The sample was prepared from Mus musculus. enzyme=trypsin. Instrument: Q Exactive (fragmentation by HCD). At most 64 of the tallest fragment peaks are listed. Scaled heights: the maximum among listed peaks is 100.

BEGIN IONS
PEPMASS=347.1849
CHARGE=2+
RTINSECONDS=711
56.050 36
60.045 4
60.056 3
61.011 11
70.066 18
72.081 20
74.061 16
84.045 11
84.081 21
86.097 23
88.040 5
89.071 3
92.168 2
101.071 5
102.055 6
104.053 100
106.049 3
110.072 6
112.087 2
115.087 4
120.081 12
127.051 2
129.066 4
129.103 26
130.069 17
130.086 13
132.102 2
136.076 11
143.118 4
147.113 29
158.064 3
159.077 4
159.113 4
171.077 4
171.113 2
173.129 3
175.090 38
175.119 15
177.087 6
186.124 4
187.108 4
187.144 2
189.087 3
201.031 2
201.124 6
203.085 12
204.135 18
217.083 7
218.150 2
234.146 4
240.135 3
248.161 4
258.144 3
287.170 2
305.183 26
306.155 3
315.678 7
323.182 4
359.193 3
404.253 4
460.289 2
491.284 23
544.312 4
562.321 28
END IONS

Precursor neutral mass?
The calculation (m/z − 1.00728) × 2 returns 692.355 Da.

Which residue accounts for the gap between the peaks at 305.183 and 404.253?
Observed 99.070, residue mass 99.068, matched to valine (V).

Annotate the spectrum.
ion	m/z
Imm-M	104.053
a(2)	175.090
y(1)	147.113
y(6)	562.321
y(3)	305.183
y(1)-H2O	129.103
y(5)	491.284
Imm-K-NH3	84.081
Imm-V	72.081
y(2)	204.135
Imm-T	74.061
y(1)-NH3	130.086
b(2)	203.085
internal-VT	201.124
y(6)-H2O	544.312
internal-AS	159.077
Imm-S	60.045
y(4)	404.253
y(2)-NH3	187.108
y(2)-H2O	186.124
internal-ASV	258.144
internal-ASV-H2O	240.135
internal-VT-CO	173.129
internal-ASVT	359.193
y(3)-H2O	287.170

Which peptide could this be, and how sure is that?
MASVTGK
Probability: 0.99

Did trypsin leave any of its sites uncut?
The peptide contains none.

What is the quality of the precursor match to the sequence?
The theoretical m/z is 347.1836, which gives an error of +3.7 ppm.

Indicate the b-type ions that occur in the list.
b2.

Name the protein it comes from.
Glycerol-3-phosphate dehydrogenase, mitochondrial (Gpd2, Q64521), residues 511 to 517.